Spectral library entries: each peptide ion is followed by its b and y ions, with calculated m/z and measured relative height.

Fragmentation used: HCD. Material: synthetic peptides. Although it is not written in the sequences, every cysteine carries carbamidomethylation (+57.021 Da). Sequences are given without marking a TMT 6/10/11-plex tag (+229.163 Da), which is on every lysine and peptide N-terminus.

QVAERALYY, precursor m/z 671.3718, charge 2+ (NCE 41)
182.081	29	y1
345.145	24	y2
358.229	100	b1
407.243	65	b5++
442.761	12	b6++
457.297	86	b2
499.303	14	b7++
528.334	97	b3
685.367	48	y5
813.478	11	b5
885.446	33	y7
984.515	45	y8

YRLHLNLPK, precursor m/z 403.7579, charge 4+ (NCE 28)
237.168	25	y2++
342.873	25	b6+++
376.276	22	y1
380.568	2	b7+++
400.242	12	b4++
456.784	13	b5++
473.328	57	y2
513.806	100	b6++
570.348	12	b7++

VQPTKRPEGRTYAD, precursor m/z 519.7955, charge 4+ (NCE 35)
134.045	67	y1
205.082	33	y2
329.239	33	b1
390.257	100	b6+++
457.297	67	b2
908.411	67	y8

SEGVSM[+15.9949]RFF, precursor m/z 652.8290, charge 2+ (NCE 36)
166.086	13	y1
313.155	27	y2
317.202	24	b1
446.245	36	b2
469.256	17	y3
496.755	14	b7++
503.266	48	b3
570.289	3	b8++
602.335	100	b4
689.367	77	b5
836.402	5	b6
859.413	4	y7
988.456	3	y8

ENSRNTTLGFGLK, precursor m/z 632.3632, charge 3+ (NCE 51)
358.698	19	b4++
359.213	81	b1
376.276	100	y1
415.720	5	b5++
466.243	3	b6++
473.256	78	b2
489.360	28	y2
516.767	9	b7++
546.381	59	y3
560.288	60	b3
601.820	14	b9++
693.450	15	y4
703.865	3	b11++
716.389	14	b4
750.471	35	y5
863.555	9	y6
931.479	3	b6
1032.527	4	b7
1145.611	3	b8
1202.633	6	b9